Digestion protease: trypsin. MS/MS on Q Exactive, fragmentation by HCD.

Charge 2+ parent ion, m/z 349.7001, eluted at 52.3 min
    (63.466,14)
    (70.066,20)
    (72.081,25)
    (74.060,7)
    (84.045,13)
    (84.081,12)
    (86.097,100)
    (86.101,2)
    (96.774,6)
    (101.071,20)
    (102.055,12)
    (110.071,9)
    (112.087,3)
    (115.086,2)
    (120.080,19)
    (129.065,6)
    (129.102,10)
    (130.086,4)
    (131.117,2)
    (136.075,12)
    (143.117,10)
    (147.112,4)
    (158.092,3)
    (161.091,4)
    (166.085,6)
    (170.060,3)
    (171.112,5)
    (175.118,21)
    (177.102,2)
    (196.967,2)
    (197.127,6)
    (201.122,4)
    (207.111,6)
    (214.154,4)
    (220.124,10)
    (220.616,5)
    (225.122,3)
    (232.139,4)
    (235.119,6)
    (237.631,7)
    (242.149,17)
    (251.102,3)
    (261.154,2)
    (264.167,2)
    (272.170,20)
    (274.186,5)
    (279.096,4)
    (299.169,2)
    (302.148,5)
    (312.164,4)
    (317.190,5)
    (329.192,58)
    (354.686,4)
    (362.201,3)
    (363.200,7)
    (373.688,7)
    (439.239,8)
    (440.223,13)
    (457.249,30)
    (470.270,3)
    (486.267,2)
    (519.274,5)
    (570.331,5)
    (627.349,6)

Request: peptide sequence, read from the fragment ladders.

Given a precursor m/z of 349.7001 and a charge of 2+, the neutral mass equals 697.386 Da.

y ladder (C-terminus first), start = water + proton (19.018):
y1 175.118: +156.100 = R
y2 232.139: +57.021 = G
y3 329.192: +97.053 = P
y4 457.249: +128.057 = Q
y5 570.331: +113.082 = L/I
y6 627.349: +57.018 = G
From the final y ion to the full peptide (MH+): 71.04 = A

b ions, from the N-terminus, starting at a proton (1.007):
b(n) 129.065: +128.058 = a gap that could be Q, or A + G
b(n) 242.149: +113.084 = L/I

This spectrum was matched to AGIQPGR, which has a computed mass of 697.387 Da. Note that the steps do not separate L from I.

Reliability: confident
Interpreted peaks: imm. L/I (86.097); y3 (329.192); y4 (457.249); y1 (175.118); imm. P (70.066); a2 (101.071); b3 (242.149); y4-NH3 (440.223); imm. Q-NH3 (84.045); internal-GI-CO (143.117); y4-H2O (439.239); b2 (129.065); y6 (627.349); y4-NH3^2+ (220.616); y5 (570.331); internal-GI (171.112); y2 (232.139); y3-NH3 (312.164); a3 (214.154); imm. R-NH3 (112.087); y1-NH3 (158.092); internal-GIQ (299.169)